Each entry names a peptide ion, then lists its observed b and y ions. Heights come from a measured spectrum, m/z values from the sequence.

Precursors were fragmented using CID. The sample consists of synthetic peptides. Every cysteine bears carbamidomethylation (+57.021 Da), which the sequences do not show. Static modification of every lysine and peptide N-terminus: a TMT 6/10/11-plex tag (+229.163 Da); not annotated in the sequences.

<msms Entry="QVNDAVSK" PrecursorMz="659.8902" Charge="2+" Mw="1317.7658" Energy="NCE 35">
<ions>
  <pt MZ="633.41" intensity="999" label="y4"/>
  <pt MZ="686.37" intensity="979" label="b4"/>
  <pt MZ="961.55" intensity="480" label="y7"/>
  <pt MZ="463.31" intensity="360" label="y2"/>
  <pt MZ="358.23" intensity="340" label="b1"/>
  <pt MZ="856.47" intensity="320" label="b6"/>
  <pt MZ="862.48" intensity="320" label="y6"/>
  <pt MZ="457.30" intensity="220" label="b2"/>
  <pt MZ="757.40" intensity="180" label="b5"/>
  <pt MZ="562.38" intensity="170" label="y3"/>
  <pt MZ="376.28" intensity="160" label="y1"/>
  <pt MZ="748.44" intensity="160" label="y5"/>
  <pt MZ="571.34" intensity="140" label="b3"/>
  <pt MZ="943.50" intensity="80" label="b7"/>
  <pt MZ="431.75" intensity="20" label="y6^2+"/>
</ions>
</msms>

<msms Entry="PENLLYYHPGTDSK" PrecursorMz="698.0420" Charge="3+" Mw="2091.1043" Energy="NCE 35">
<ions>
  <pt MZ="833.46" intensity="999" label="y6"/>
  <pt MZ="1122.60" intensity="390" label="b7"/>
  <pt MZ="959.54" intensity="300" label="b6"/>
  <pt MZ="630.33" intensity="260" label="b8^2+"/>
  <pt MZ="463.31" intensity="240" label="y2"/>
  <pt MZ="815.41" intensity="210" label="b12^2+"/>
  <pt MZ="796.48" intensity="190" label="b5"/>
  <pt MZ="679.38" intensity="180" label="y4"/>
  <pt MZ="417.23" intensity="160" label="y6^2+"/>
  <pt MZ="736.40" intensity="150" label="y5"/>
  <pt MZ="1259.66" intensity="100" label="b8"/>
  <pt MZ="683.39" intensity="90" label="b4"/>
  <pt MZ="578.33" intensity="60" label="y3"/>
  <pt MZ="678.86" intensity="60" label="b9^2+"/>
  <pt MZ="970.52" intensity="60" label="y7"/>
  <pt MZ="376.28" intensity="50" label="y1"/>
  <pt MZ="485.76" intensity="40" label="y7^2+"/>
  <pt MZ="570.31" intensity="30" label="b3"/>
  <pt MZ="648.82" intensity="30" label="y9^2+"/>
  <pt MZ="757.90" intensity="30" label="b11^2+"/>
  <pt MZ="456.27" intensity="20" label="b2"/>
  <pt MZ="567.29" intensity="20" label="y8^2+"/>
  <pt MZ="818.93" intensity="10" label="y12^2+"/>
  <pt MZ="858.93" intensity="10" label="b13^2+"/>
  <pt MZ="1133.58" intensity="10" label="y8"/>
</ions>
</msms>

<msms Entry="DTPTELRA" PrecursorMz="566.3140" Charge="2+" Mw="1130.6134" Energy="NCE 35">
<ions>
  <pt MZ="773.39" intensity="999" label="b5"/>
  <pt MZ="359.24" intensity="739" label="y3"/>
  <pt MZ="521.79" intensity="370" label="b7^2+"/>
  <pt MZ="345.20" intensity="280" label="b1"/>
  <pt MZ="787.43" intensity="260" label="y7"/>
  <pt MZ="686.38" intensity="140" label="y6"/>
  <pt MZ="446.24" intensity="130" label="b2"/>
  <pt MZ="644.35" intensity="100" label="b4"/>
  <pt MZ="886.47" intensity="100" label="b6"/>
  <pt MZ="543.30" intensity="20" label="b3"/>
  <pt MZ="246.16" intensity="10" label="y2"/>
</ions>
</msms>

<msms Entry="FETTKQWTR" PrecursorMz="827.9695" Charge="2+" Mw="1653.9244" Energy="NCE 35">
<ions>
  <pt MZ="740.91" intensity="999" label="b8^2+"/>
  <pt MZ="1149.66" intensity="828" label="y7"/>
  <pt MZ="1278.70" intensity="685" label="y8"/>
  <pt MZ="575.33" intensity="642" label="y7^2+"/>
  <pt MZ="1480.82" intensity="628" label="b8"/>
  <pt MZ="506.28" intensity="571" label="b2"/>
  <pt MZ="690.39" intensity="485" label="b7^2+"/>
  <pt MZ="597.35" intensity="385" label="b6^2+"/>
  <pt MZ="377.24" intensity="357" label="b1"/>
  <pt MZ="639.85" intensity="357" label="y8^2+"/>
  <pt MZ="590.30" intensity="300" label="y4"/>
  <pt MZ="1193.69" intensity="271" label="b6"/>
  <pt MZ="1048.61" intensity="257" label="y6"/>
  <pt MZ="947.56" intensity="185" label="y5"/>
  <pt MZ="708.38" intensity="171" label="b4"/>
  <pt MZ="1065.63" intensity="171" label="b5"/>
  <pt MZ="524.81" intensity="128" label="y6^2+"/>
  <pt MZ="462.25" intensity="114" label="y3"/>
  <pt MZ="607.33" intensity="100" label="b3"/>
  <pt MZ="1379.77" intensity="100" label="b7"/>
  <pt MZ="533.32" intensity="57" label="b5^2+"/>
  <pt MZ="276.17" intensity="43" label="y2"/>
</ions>
</msms>